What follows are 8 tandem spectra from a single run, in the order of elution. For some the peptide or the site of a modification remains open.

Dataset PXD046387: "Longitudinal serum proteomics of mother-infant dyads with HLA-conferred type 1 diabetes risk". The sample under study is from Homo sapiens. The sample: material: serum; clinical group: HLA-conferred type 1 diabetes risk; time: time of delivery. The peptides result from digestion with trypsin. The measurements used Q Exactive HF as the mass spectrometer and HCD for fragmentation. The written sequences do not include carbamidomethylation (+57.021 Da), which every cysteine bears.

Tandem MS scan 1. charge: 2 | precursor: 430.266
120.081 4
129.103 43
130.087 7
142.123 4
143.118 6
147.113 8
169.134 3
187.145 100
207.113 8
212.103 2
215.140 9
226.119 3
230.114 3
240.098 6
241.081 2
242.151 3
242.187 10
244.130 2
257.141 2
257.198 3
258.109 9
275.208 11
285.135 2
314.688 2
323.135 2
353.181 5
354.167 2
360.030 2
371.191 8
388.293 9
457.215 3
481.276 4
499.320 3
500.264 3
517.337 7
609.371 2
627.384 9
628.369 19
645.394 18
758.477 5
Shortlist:
  TLQELKK (prob. 90%)
Observed mass: 858.517 Da
Ion assignments: y1 = 147.113, y2 = 275.208, y3 = 388.293, y4 = 517.337, y5 = 645.394, y6 = 758.477, b2 = 215.140, y1-18 = 129.103, y1-17 = 130.087, y2-18 = 257.198, y4-18 = 499.320, y5-18 = 627.384, y5-17 = 628.369, y5-17^2 = 314.688, a2 = 187.145, int. QE-28 = 230.114, int. QE-18 = 240.098, int. LQ = 242.151, int. LK = 242.187, int. QE = 258.109, int. LQE-18 = 353.181, int. LQE = 371.191

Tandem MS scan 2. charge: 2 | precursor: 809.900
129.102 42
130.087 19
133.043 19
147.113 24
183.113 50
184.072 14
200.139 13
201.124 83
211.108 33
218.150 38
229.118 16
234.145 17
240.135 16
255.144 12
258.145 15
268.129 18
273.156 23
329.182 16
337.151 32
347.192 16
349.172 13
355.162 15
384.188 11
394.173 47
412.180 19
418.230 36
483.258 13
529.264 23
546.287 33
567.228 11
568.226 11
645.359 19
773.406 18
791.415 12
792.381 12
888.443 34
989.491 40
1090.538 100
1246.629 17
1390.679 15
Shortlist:
  Q[Deamidated]VGSGVTTDQVQAEAK (prob. 99%)
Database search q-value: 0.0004; Observed mass: 1617.785 Da
Ion assignments: y1 = 147.113, y2 = 218.150, y3 = 347.192, y4 = 418.230, y5 = 546.287, y6 = 645.359, y8 = 888.443, y9 = 989.491, y10 = 1090.538, y12 = 1246.629, y14 = 1390.679, b2 = 229.118, b6 = 529.264, y1-18 = 129.102, y1-17 = 130.087, y2-18 = 200.139, y3-18 = 329.182, b2-18 = 211.108, b3-18 = 268.129, b4-18 = 355.162, b5-18 = 412.180, a2 = 201.124, a3 = 258.145

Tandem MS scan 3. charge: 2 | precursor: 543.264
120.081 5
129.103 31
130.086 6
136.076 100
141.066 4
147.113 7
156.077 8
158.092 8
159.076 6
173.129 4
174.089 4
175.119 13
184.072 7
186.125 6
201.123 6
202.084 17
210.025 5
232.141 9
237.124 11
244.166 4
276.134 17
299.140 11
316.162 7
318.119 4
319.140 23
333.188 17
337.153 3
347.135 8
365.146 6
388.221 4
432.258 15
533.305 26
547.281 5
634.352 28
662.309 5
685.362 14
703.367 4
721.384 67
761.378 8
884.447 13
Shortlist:
  [Carbamyl]-GTYSTTVTGR (prob. 85%)
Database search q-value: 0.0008; Protein match: Apolipoprotein(a) (LPA, P08519); Observed mass: 1084.513 Da
Ion assignments: y1 = 175.119, y2 = 232.141, y3 = 333.188, y4 = 432.258, y5 = 533.305, y6 = 634.352, y7 = 721.384, y8 = 884.447, b2 = 202.084, b3 = 365.146, y1-17 = 158.092, y3-17 = 316.162, y7-18 = 703.367, b2-18 = 184.072, b3-18 = 347.135, a2 = 174.089, a3 = 337.153, int. TG-18 = 141.066, int. TG = 159.076, int. TV-28 = 173.129, int. TV = 201.123, imm(Y) = 136.076

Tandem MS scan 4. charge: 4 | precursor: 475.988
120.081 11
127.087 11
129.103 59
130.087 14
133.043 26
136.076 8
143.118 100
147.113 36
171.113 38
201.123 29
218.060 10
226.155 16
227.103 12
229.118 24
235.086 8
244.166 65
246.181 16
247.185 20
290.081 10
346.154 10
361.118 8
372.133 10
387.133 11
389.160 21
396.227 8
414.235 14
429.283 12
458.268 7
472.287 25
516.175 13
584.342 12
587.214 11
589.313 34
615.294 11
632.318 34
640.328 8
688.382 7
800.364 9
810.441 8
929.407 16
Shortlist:
  AVGDKLPECEAVCGK[Carbamyl]PK (prob. 35%)
Observed mass: 1899.923 Da
Ion assignments: y1 = 147.113, y2 = 244.166, y4 = 472.287, y5 = 632.318, b2 = 171.113, b6 = 584.342, b8 = 810.441, y1-18 = 129.103, y1-17 = 130.087, y2-18 = 226.155, y5-17 = 615.294, a2 = 143.118, int. CG = 218.060, int. PE = 227.103, int. EC = 290.081, int. CEA = 361.118, int. PEC = 387.133, int. CGK[Carbamyl] = 389.160, int. GDKL = 414.235, int. PECE = 516.175, int. PECEA = 587.214, imm(C(cam)) = 133.043

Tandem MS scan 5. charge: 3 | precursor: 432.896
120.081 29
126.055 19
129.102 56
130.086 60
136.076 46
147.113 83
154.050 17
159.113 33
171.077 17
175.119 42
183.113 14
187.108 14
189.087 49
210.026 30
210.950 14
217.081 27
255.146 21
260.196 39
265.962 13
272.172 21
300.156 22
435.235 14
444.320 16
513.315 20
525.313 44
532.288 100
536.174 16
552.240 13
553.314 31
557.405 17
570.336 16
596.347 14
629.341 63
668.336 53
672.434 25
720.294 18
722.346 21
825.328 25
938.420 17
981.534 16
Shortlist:
  RVD[Dehydrated]TVDPPYPR (prob. 50%)
  RVDT[Dehydrated]VDPPYPR (prob. 25%)
  RVDTVD[Dehydrated]PPYPR (prob. 10%)
Protein match: Vitronectin (VTN, P04004); Observed mass: 1295.666 Da
Ion assignments (top candidate): y1 = 175.119, y2 = 272.172, y3 = 435.235, y4 = 532.288, y5 = 629.341, b5 = 553.314, b6 = 668.336, y2-17 = 255.146, b2-17^2 = 120.081, a5 = 525.313, imm(Y) = 136.076

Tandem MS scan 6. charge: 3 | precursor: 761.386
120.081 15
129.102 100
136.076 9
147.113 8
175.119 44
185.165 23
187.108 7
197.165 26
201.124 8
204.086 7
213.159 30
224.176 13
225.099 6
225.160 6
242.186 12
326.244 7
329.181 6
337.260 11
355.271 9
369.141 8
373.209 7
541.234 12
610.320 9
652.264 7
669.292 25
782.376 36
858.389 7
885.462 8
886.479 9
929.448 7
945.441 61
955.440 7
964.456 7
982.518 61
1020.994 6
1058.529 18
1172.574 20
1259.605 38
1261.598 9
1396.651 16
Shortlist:
  KLISVDTEHSNIYLQN[Ammonia-loss]GPDR (prob. 65%)
  KLISVDTEHSNIYLQ[Ammonia-loss]NGPDR (prob. 5%)
Observed mass: 2281.136 Da
Ion assignments (top candidate): y1 = 175.119, y5 = 541.234, y6 = 669.292, y7 = 782.376, y8 = 945.441, y9 = 1058.529, y10 = 1172.574, y11 = 1259.605, y12 = 1396.651, y17^2 = 964.456, y18^2 = 1020.994, b2 = 242.186, b3 = 355.271, b8 = 886.479, y6-17 = 652.264, y17-18^2 = 955.440, b2-18 = 224.176, b2-17 = 225.160, b3-18 = 337.260, int. SV = 187.108, int. IS = 201.124, int. HS = 225.099, imm(Y) = 136.076

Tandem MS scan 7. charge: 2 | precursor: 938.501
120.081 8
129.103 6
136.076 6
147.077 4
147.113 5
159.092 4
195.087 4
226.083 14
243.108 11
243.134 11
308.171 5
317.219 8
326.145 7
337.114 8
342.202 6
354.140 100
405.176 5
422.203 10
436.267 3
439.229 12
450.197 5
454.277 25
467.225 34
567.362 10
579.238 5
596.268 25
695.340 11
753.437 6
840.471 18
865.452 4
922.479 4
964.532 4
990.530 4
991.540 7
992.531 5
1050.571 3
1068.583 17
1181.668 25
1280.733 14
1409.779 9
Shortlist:
  [Glu->pyro-Glu]-ENQLEVLEVSWLHGLK (prob. 75%)
Observed mass: 1874.987 Da
Ion assignments: y1 = 147.113, y3 = 317.219, y4 = 454.277, y5 = 567.362, y6 = 753.437, y7 = 840.471, y9 = 1068.583, y10 = 1181.668, y11 = 1280.733, y12 = 1409.779, b2 = 226.083, b3 = 354.140, b4 = 467.225, b5 = 596.268, b6 = 695.340, b15^2 = 865.452, y1-18 = 129.103, y4-18 = 436.267, y9-18 = 1050.571, b3-17 = 337.114, b4-17 = 450.197, b5-17 = 579.238, a3 = 326.145, a4 = 439.229, int. HG = 195.087, int. NQ = 243.108, int. LE = 243.134, int. LHG = 308.171, int. LEV = 342.202, imm(W) = 159.092

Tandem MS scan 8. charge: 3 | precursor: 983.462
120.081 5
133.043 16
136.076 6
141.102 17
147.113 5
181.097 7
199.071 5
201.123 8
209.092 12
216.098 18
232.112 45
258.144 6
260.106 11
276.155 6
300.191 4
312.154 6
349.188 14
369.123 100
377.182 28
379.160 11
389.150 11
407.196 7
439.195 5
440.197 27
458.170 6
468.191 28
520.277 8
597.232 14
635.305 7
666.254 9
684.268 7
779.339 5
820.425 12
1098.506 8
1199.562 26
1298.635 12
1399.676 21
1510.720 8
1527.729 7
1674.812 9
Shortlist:
  [Glu->pyro-Glu]-EPCVESLVSQYFQTVTDYGKDLMEK (prob. 75%)
Observed mass: 2947.364 Da
Ion assignments: y1 = 147.113, y2 = 276.155, y3 = 407.196, y4 = 520.277, y5 = 635.305, y7 = 820.425, y9 = 1098.506, y10 = 1199.562, y11 = 1298.635, y12 = 1399.676, y13 = 1527.729, y14 = 1674.812, b2 = 209.092, b3 = 369.123, b4 = 468.191, b5 = 597.232, b6 = 684.268, y2-18 = 258.144, y13-17 = 1510.720, b6-18 = 666.254, b7-18 = 779.339, a2 = 181.097, a4 = 440.197, int. SL = 201.123, int. SQ = 216.098, int. CV-28 = 232.112, int. CV = 260.106, int. SLV = 300.191, int. YGK = 349.188, int. FQT = 377.182, int. SQY = 379.160, int. CVE = 389.150, int. QYF = 439.195, imm(F) = 120.081, imm(C(cam)) = 133.043, imm(Y) = 136.076